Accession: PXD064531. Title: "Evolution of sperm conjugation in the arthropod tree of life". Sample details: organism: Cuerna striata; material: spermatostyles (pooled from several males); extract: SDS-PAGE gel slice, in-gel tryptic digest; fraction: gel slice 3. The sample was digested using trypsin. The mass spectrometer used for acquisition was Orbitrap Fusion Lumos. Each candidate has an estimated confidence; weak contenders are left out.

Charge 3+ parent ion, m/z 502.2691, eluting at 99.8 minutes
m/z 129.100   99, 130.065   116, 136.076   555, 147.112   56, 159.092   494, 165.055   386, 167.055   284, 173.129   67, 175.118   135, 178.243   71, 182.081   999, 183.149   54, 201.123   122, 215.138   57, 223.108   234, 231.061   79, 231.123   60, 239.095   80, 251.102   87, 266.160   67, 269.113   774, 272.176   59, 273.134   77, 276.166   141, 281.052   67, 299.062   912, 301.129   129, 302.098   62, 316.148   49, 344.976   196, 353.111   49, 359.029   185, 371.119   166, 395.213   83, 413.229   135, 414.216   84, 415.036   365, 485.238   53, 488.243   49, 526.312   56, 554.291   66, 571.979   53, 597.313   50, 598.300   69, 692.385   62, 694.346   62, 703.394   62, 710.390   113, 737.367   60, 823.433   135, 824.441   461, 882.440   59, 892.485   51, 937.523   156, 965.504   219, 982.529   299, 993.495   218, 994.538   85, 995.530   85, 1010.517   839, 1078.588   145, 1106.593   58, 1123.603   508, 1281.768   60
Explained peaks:
* 182.081 = y1
* 269.113 = y2
* 266.160 = b2
* 413.229 = b3
* 597.313 = b5
* 824.441 = b7
* 1010.517 = b8
* 1123.603 = b9
* 251.102 = y2-H2O
* 692.385 = b6-H2O
* 993.495 = b8-NH3
* 982.529 = a8
* 173.129 = internal SI-CO
* 201.123 = internal SI
* 273.134 = internal NW-CO
* 301.129 = internal NW
* 414.216 = internal INW
* 598.300 = internal PSINW
* 136.076 = Y immonium
* 159.092 = W immonium
ID: KHFPSINWLISY
Probability: 0.99
Alternative assignments: none found
Calculated monoisotopic mass: 1503.7874 Da; Mass error: -1.3 ppm; Intensity explained: 52%; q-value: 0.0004; Precursor neutral mass: 1503.785 Da; Order not fixed by the main ion series: K1-H2, P4-S5, I6-N7